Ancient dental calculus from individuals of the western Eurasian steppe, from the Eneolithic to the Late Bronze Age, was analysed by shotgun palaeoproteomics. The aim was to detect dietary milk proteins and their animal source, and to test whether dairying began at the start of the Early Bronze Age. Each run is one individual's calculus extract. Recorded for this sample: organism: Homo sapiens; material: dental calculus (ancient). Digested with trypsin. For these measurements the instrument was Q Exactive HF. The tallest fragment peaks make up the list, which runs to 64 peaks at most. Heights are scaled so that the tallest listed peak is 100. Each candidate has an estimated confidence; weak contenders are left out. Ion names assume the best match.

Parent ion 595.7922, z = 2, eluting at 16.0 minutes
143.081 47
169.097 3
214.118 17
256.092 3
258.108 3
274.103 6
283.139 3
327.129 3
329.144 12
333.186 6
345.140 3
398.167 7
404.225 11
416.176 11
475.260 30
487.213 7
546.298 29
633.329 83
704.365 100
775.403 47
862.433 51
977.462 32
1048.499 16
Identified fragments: 704.365 -> y6, 775.403 -> y7, 862.433 -> y8, 977.462 -> y9, 214.118 -> b3, 329.144 -> b4, 416.176 -> b5, 487.213 -> b6, 398.167 -> b5-H2O, 256.092 -> internal DSA-H2O, 274.103 -> internal DSA
Match: VGGDSAGDLMIR 90%
Modifications: none | Elemental formula: C48H83N15O18S | Error: -5.3 ppm | Share of listed intensity explained: 55% | Order taken from the database: V1-G3, G7-R12